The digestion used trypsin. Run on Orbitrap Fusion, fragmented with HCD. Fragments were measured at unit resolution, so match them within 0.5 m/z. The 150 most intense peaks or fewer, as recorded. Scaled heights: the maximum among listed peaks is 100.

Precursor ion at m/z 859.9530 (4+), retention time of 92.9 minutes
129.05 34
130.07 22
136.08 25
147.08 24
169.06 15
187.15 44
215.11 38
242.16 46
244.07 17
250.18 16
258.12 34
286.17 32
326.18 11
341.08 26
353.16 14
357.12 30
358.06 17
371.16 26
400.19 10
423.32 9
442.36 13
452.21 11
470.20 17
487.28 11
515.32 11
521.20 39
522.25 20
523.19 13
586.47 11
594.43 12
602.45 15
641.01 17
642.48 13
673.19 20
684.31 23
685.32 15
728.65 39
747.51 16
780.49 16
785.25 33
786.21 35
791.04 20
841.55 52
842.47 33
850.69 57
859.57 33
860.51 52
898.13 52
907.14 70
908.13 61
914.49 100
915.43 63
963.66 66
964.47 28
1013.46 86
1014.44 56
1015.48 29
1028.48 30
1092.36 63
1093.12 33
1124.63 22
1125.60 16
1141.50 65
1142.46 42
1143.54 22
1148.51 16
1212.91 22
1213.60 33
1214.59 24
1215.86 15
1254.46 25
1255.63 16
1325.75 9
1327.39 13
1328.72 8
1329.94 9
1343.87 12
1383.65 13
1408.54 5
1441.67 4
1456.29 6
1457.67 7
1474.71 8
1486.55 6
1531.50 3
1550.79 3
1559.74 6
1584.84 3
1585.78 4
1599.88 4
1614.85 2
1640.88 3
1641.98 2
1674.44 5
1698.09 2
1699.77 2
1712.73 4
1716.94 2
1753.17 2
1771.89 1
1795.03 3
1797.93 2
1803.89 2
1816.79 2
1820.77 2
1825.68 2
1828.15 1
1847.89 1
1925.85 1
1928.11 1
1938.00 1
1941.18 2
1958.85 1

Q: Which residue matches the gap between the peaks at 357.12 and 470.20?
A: Taking the difference yields 113.08, in agreement with leucine or isoleucine (L/I), residue mass 113.08.

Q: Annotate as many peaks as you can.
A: y1 (147.08), y5 (521.20), y6 (684.31), y7 (785.25), y8 (914.49), y9 (1013.46), y10 (1141.50), y11 (1254.46), y12 (1383.65), b2 (215.11), b3 (286.17), b4 (357.12), b5 (470.20), b12 (1213.60), b17 (1699.77), b17++ (850.69), b18++ (907.14), b19++ (963.66), b21++ (1092.36), b21+++ (728.65), b22++ (1148.51), b23++ (1212.91), y1-H2O (129.05), b5-H2O (452.21), b17-H2O++ (841.55), b18-H2O (1795.03), a2 (187.15), a3 (258.12), a16 (1584.84), immonium Y (136.08), y8 isotope (915.43), y9 isotope (1014.44), y10 isotope (1142.46), b12 isotope (1214.59), y11 isotope (1255.63)

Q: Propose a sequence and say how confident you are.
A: {"TLAAIKEQSGDVKEAASILQELQVETYGSMVK": 0.99}

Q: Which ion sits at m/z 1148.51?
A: m/z 1148.51 is due to b22++, that is, the first 22 residues (TLAAIKEQSGDVKEAASILQEL), charge 2+.

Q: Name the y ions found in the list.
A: y1, y5, y6, y7, y8, y9, y10, y11 and y12.

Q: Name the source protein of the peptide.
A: 26S proteasome non-ATPase regulatory subunit 12 (Psmd12, Q7ZTL2), residues 160 to 191; the same sequence is also encoded elsewhere (other genes: 2).